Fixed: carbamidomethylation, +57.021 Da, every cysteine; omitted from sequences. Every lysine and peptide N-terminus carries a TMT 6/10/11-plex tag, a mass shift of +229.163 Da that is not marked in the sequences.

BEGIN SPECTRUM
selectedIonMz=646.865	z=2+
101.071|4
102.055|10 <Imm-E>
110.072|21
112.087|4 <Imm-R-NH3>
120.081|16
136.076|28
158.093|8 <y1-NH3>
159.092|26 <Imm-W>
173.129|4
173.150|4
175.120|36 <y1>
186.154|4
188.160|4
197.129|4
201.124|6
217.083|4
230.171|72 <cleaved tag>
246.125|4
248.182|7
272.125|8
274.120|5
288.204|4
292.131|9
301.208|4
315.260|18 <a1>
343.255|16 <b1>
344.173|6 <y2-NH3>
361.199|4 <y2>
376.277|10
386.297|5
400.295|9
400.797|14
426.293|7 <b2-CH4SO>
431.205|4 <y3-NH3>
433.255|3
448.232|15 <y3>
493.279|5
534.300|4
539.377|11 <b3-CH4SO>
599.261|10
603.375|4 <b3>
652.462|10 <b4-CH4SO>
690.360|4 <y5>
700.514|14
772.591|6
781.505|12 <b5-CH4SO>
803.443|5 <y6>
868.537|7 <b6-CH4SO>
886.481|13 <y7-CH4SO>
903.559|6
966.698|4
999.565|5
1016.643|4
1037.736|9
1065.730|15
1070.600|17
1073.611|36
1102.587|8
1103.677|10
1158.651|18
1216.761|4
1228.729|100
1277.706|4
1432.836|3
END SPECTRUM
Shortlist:
1. LM(+15.99)LLESWR | 99%
Mods: oxidation on M2; Elemental formula: C56[13C]4H98N13[15N]O15S; Bond coverage: 6 of 7; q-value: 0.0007; Protein: Crooked neck-like protein 1 (CRNKL1, Q9BZJ0); Protein positions: 752-759; Protein's organism: Homo sapiens; Order not shown by the fragments: L4-E5

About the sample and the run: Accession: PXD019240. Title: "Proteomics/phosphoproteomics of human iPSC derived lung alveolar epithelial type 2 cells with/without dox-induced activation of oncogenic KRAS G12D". Origin (species): Homo sapiens. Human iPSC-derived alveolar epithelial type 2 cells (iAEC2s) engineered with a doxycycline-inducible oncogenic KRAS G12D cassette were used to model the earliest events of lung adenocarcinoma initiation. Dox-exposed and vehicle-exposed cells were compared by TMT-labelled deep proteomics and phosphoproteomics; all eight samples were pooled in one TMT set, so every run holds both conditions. Sample details: strain: iPSC line with NKX2-1 GFP and SFTPC tdTomato reporters; material: iPSC-derived alveolar epithelial type 2 cells; genotype: doxycycline-inducible KRAS G12D in AAVS1; extract: whole proteome; tmt mix: doxycycline vs vehicle. Digested with trypsin. The instrument in this experiment was Q Exactive HF-X. Note that fragments of known charge are reported as if singly charged.